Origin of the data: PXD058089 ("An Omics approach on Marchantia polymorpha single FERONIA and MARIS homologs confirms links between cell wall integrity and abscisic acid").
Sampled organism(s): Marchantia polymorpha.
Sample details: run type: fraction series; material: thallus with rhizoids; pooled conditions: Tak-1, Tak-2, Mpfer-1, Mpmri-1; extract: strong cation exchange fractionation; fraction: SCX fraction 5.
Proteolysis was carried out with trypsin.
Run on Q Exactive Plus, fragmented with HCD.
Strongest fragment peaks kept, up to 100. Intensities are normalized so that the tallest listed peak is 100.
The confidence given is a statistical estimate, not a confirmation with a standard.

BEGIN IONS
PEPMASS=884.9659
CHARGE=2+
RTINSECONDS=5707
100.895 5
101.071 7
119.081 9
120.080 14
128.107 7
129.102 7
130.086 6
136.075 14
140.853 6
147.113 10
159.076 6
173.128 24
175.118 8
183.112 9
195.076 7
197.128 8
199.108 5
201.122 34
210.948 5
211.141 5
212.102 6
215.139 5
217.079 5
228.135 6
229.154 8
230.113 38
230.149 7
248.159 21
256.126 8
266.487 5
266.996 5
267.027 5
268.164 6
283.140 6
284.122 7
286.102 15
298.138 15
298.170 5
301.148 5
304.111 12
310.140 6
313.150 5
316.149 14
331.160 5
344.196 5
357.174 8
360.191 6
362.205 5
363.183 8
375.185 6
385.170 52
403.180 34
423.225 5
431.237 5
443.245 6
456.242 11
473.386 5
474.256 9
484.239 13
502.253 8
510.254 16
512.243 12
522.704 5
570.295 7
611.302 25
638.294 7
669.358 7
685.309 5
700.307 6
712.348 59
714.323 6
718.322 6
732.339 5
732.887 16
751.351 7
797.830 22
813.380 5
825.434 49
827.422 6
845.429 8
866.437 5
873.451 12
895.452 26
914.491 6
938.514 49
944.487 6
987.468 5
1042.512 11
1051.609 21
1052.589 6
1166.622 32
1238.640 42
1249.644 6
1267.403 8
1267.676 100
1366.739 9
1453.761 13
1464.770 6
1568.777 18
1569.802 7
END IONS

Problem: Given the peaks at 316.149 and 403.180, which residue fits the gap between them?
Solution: The gap comes to 87.031. The residue that fits is serine (S), residue mass 87.032.

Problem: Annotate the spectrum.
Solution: 147.113 = y1 | 248.159 = y2 | 363.183 = y3 | 510.254 = y4 | 611.302 = y5 | 712.348 = y6 | 825.434 = y7 | 938.514 = y8 | 1051.609 = y9 | 1166.622 = y10 | 1267.676 = y11 | 1366.739 = y12 | 1453.761 = y13 | 1568.777 = y14 | 201.122 = b2 | 316.149 = b3 | 403.180 = b4 | 502.253 = b5 | 718.322 = b7 | 944.487 = b9 | 129.102 = y1-H2O | 130.086 = y1-NH3 | 230.149 = y2-H2O | 1249.644 = y11-H2O | 183.112 = b2-H2O | 298.138 = b3-H2O | 385.170 = b4-H2O | 484.239 = b5-H2O | 700.307 = b7-H2O | 173.128 = a2 | 375.185 = a4 | 474.256 = a5 | 197.128 = internal IT-H2O | 215.139 = internal IT | 217.079 = internal TD | 286.102 = internal TDS-H2O | 304.111 = internal TDS | 443.245 = internal TDLL | 120.080 = immonium F

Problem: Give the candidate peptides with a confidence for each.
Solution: VTDSVTDLLITTFDTK
Certainty: 99%

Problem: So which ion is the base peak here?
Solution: m/z 1267.676: y11, the last 11 residues (TDLLITTFDTK), charge 1+.